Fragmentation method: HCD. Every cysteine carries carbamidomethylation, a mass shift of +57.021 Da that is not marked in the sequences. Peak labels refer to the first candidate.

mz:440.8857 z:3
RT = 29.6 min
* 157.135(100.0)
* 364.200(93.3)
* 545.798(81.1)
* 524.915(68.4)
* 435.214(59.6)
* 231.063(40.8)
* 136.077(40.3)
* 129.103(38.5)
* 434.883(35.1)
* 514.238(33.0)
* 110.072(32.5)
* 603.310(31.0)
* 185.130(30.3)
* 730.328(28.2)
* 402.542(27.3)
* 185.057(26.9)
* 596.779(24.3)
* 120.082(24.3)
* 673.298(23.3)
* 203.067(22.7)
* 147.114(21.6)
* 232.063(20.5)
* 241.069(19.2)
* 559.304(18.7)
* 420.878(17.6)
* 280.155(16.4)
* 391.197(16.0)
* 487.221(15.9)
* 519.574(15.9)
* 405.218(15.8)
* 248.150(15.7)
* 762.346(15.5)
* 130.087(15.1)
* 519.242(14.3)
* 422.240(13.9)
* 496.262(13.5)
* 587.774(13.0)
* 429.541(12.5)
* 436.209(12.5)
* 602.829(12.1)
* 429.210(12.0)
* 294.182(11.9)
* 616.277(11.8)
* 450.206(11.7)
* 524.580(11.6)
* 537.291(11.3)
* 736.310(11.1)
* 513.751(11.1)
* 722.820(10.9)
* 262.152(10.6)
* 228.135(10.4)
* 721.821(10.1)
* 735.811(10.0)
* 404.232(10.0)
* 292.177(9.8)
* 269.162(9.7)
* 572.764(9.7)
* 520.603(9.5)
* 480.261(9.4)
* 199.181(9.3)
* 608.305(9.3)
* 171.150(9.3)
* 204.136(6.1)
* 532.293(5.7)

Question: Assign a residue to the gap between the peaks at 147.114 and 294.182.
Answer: Observed 147.068, residue mass 147.068, matched to phenylalanine (F).

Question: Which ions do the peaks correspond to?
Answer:
110.07: imm. H
120.08: imm. F
129.10: y1-H2O
130.09: y1-NH3
147.11: y1
203.07: a2
231.06: b2
280.16: y4²⁺
294.18: y2
364.20: y8³⁺
402.54: y9³⁺
404.23: y3-H2O
405.22: y3-NH3
422.24: y3
434.88: precursor-H2O³⁺
435.21: precursor-NH3³⁺
450.21: b7²⁺
496.26: y7²⁺
514.24: b8²⁺
532.29: int. VRFE
537.29: y8-NH3²⁺
545.80: y8²⁺
559.30: y4
587.77: b9²⁺
603.31: y9²⁺
616.28: b5-NH3
762.35: b6

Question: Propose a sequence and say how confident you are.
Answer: DDVRFEHQFK [0.99]